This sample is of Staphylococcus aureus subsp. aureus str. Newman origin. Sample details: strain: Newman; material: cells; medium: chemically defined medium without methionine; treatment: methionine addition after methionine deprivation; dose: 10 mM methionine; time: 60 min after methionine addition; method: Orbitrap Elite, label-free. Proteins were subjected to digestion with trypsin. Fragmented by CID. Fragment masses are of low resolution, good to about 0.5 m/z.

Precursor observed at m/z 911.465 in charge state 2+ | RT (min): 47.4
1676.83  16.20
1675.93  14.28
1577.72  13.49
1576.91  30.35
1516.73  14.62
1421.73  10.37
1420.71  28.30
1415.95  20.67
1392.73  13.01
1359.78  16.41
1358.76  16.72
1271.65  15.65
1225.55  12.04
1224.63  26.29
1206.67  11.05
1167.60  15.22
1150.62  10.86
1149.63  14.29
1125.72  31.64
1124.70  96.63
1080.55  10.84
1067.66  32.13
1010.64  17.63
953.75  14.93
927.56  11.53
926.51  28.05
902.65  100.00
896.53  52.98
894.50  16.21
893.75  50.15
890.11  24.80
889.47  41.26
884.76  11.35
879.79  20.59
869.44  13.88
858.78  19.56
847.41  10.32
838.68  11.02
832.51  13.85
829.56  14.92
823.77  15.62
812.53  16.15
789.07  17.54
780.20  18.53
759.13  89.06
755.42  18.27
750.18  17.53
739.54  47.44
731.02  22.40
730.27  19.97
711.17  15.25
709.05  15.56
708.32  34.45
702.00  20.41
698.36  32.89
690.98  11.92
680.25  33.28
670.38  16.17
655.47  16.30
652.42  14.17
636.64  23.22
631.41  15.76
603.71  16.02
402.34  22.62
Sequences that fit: {"[+57.0215]-TFTGPHGGGGPGSGPVGVVK": "80%"}
Measured neutral mass: 1820.915 Da
What each peak is: y4 = 402.34, y15++ = 631.41, y7 = 655.47, a6 = 670.38, y16++ or b6-H2O = 680.25, b6 = 698.36, y17++ = 708.32, b17++ = 739.54, b7 = 755.42, y18++ = 759.13, b18++ = 789.07, b8 = 812.53, y19++ = 832.51, b19++ = 838.68, b9 = 869.44, y10 = 896.53, precursor-H2O++ = 902.65, b10 = 926.51, b10 isotope = 927.56, y11 = 953.75, y12 = 1010.64, y13 = 1067.66, b12 = 1080.55, y14 = 1124.70, y14 isotope = 1125.72, b13-H2O = 1149.63, b13-H2O isotope = 1150.62, b13 = 1167.60, b14-H2O = 1206.67, b14 = 1224.63, b14 isotope = 1225.55, y16 = 1358.76, y16 isotope = 1359.78, a16 = 1392.73, y17 = 1415.95, b16 = 1420.71, b16 isotope = 1421.73, y18 = 1516.73, b18 = 1576.91, b18 isotope = 1577.72, b19 = 1675.93, b19 isotope = 1676.83